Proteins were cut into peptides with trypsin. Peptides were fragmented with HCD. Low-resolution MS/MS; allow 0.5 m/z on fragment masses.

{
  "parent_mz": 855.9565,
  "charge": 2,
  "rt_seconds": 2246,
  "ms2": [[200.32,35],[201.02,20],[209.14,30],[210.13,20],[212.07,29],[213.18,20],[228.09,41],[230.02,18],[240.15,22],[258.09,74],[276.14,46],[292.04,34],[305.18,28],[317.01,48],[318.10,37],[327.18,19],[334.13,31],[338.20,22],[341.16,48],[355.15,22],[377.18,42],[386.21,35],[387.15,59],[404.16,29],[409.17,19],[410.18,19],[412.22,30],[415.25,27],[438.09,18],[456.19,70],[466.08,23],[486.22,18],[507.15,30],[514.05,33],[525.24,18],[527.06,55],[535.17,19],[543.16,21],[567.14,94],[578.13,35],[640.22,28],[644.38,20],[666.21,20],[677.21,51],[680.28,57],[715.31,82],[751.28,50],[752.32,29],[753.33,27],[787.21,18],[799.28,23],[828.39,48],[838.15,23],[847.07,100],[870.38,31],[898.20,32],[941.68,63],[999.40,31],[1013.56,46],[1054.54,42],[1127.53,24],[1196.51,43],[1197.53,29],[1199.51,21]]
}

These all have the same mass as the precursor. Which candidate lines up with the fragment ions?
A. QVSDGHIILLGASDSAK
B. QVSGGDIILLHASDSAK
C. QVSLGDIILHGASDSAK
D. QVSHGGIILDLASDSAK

QVSGGDIILLHASDSAK, choice B. How many b and y ions does each candidate match? 5 for A, 9 for B, 6 for C and 6 for D.

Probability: 99%
Labelled peaks: 305.18: y3, 507.15: y5, 578.13: y6, 715.31: y7, 828.39: y8, 1054.54: y10, 228.09: b2, 201.02: y2-17, 355.15: b4-17, 640.22: b7-17, 847.07: precursor-18^2